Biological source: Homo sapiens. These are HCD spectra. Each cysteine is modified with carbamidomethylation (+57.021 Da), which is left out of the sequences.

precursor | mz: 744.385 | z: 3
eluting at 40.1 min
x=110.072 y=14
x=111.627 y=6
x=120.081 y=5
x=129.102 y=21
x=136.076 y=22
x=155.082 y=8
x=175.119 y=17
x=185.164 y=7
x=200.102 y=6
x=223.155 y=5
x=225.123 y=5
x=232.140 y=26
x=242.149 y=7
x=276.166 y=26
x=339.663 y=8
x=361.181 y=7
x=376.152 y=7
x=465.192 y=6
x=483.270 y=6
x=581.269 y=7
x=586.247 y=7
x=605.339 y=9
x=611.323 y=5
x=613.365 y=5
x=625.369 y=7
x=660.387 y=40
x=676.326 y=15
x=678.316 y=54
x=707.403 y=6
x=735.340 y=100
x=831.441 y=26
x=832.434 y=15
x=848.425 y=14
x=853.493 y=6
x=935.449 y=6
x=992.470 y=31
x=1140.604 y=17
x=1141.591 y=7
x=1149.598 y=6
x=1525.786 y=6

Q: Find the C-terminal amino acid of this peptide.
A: Arginine, symbol R.

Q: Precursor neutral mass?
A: 2230.133 Da = 3 × (m/z − 1.00728).

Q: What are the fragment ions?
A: y1 (175.12), y2 (232.14), y3 (361.18), y5 (581.27), y6 (678.32), y6(2+) (339.66), y7 (735.34), y8 (848.43), y9 (935.45), y10 (992.47), b6 (625.37), b8 (853.49), b11 (1140.60), b12-18(2+) (611.32), internal GP (155.08), internal AQ (200.10), internal QL (242.15), Imm-Y (136.08)

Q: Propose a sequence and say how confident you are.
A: GRLVAQLDTEGVGSLGPGYEGR, 0.99

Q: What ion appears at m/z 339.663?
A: The peak at m/z 339.663 is assigned to y6(2+), which represents the last 6 residues (PGYEGR), charge 2+.

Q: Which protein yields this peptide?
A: Immunoglobulin superfamily member 8 (IGSF8, Q969P0), residues 356 to 377.

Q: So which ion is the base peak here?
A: m/z 735.340 is due to y7, that is, the last 7 residues (GPGYEGR), charge 1+.

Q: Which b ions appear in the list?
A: b6, b8 and b11.